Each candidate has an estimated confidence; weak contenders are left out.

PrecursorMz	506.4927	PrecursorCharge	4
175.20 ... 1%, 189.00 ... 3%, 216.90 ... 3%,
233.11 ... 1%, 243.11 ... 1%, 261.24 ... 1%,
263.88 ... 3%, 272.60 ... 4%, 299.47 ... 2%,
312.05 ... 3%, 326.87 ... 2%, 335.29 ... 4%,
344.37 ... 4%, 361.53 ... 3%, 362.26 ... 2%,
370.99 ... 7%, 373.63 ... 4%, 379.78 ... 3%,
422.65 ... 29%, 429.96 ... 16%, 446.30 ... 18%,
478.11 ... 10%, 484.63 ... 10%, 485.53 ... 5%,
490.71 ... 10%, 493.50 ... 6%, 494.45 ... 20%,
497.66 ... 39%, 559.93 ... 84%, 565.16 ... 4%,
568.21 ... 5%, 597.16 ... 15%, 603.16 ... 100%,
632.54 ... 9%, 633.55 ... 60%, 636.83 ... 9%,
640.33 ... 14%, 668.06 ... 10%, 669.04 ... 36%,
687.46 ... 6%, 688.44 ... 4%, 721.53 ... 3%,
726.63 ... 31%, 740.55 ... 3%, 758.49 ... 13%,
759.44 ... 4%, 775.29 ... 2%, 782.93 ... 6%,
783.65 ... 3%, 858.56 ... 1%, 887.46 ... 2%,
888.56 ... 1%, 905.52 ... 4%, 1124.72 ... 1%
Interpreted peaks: y1 175.20; a2 189.00; b2 216.90; b6(2+) 344.37; y8(3+) 373.63; b7(2+) 379.78; y9(3+) 422.65; y6(2+) 429.96; y10(3+) 446.30; y11(3+) 484.63; y7(2+) 494.45; y8(2+) 559.93; y14-18(3+) 597.16; y14(3+) 603.16; y9(2+) 633.55; y15(3+) 636.83; y10(2+) 669.04; b6 687.46; b6 isotope 688.44; y5 721.53; y11(2+) 726.63; b7 758.49; b7 isotope 759.44; y12(2+) 782.93; b8 905.52
Possible sequences:
1. DTNKIDAFMEHVFYHR, 0.99
Monoisotopic mass: 2021.9418 Da | Matched intensity: 75% | Cleavages seen: 11 of 15 | Source protein: Glucose-6-phosphate 1-dehydrogenase (zwf, A0A0H3KGM7) | Precursor neutral mass: 2021.942 Da

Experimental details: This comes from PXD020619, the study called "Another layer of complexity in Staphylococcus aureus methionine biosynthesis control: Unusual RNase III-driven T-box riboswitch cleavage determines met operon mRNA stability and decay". The biological source of the sample is Staphylococcus aureus subsp. aureus str. Newman. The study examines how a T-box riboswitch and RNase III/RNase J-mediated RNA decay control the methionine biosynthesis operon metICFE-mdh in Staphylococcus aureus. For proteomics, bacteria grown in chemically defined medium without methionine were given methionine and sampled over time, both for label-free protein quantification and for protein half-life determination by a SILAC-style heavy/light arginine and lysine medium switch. Sample details: strain: Newman; material: cells; medium: chemically defined medium without methionine; treatment: methionine addition after methionine deprivation; dose: 10 mM methionine. The peptides come from proteins digested with trypsin. The fragment scans are low resolution (about ±0.5 m/z).